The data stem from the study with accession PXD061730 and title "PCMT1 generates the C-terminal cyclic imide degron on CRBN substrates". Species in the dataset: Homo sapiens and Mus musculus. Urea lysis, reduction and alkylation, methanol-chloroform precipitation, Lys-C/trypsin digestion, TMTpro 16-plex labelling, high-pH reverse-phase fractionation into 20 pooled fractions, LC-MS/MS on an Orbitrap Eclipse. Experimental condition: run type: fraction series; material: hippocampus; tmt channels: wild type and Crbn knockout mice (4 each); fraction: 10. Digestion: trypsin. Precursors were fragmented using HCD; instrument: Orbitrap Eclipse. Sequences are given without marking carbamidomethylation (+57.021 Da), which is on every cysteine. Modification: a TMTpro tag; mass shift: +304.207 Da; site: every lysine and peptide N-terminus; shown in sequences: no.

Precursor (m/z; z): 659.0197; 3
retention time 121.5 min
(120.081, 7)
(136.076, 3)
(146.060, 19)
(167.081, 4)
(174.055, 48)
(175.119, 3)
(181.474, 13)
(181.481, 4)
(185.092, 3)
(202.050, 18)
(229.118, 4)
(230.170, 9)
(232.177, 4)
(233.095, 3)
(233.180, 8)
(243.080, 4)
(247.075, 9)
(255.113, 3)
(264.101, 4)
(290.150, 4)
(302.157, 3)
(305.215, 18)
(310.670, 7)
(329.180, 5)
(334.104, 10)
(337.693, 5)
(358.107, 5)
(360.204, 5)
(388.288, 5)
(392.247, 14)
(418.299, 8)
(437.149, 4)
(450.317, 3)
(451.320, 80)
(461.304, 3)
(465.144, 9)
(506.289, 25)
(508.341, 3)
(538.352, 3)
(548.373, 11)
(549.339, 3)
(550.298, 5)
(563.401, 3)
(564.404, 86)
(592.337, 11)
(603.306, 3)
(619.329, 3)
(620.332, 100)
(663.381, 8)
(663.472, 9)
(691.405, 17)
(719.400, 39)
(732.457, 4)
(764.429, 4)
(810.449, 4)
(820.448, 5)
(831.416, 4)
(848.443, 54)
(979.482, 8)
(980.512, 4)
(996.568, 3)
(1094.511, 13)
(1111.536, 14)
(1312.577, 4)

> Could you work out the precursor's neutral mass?
Subtract 1.00728 from the m/z and multiply the result by 3: 1974.037 Da.

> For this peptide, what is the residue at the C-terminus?
Lysine (K).

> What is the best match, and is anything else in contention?
SNNVEMDW[+31.9898]VLK
Estimated confidence: very likely

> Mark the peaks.
* 229.118 = internal VE
* 247.075 = internal MD
* 305.215 = whole tag
* 334.104 = internal DW[+31.9898]
* 392.247 = b(1)
* 451.320 = y(1)
* 465.144 = internal MDW[+31.9898]
* 506.289 = b(2)
* 564.404 = y(2)
* 592.337 = a(3)
* 603.306 = b(3)-NH3
* 620.332 = b(3)
* 663.472 = y(3)
* 691.405 = a(4)
* 719.400 = b(4)
* 820.448 = a(5)
* 831.416 = b(5)-NH3
* 848.443 = b(5)
* 979.482 = b(6)
* 996.568 = y(5)
* 1094.511 = b(7)
* 1312.577 = b(8)

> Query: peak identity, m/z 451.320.
Peak at m/z 451.320, assigned y(1): the last residue (K), charge 1+.